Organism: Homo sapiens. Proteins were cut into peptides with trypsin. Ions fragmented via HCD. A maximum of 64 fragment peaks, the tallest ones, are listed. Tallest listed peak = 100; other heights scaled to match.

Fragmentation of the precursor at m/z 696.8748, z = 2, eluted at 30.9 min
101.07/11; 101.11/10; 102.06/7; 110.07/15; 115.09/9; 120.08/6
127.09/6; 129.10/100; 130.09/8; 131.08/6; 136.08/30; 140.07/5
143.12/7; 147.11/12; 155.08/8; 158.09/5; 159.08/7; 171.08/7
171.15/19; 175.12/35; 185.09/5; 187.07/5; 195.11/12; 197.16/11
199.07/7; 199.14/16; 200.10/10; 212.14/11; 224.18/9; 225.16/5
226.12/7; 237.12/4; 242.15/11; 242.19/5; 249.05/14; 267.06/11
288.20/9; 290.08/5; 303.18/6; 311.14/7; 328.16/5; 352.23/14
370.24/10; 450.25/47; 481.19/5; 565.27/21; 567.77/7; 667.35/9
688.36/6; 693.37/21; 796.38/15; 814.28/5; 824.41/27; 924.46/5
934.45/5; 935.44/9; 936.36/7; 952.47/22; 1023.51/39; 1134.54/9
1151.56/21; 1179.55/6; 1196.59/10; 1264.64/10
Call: KLQAQMKDFQR 0.99
Elemental formula: C60H101N19O17S
Bond coverage: 10 of 10
From protein: Myosin-11 (MYH11, P35749)
Position in protein: 1649-1659
Protein's organism: Homo sapiens
Assignments: y1 (175.12), y2 (303.18), y3 (450.25), y4 (565.27), y5 (693.37), y6 (824.41), y7 (952.47), y8 (1023.51), y9 (1151.56), y10 (1264.64), b2 (242.19), b3 (370.24), y1-17 (158.09), y7-18 (934.45), y7-17 (935.44), y9-17 (1134.54), y9-17^2+ (567.77), b2-18 (224.18), b2-17 (225.16), b3-18 (352.23), a1 (101.11), precursor-17^2+ (688.36), int. QA (200.10), int. LQ (242.15), int. QAQ (328.16), immonium Q (101.07), immonium F (120.08)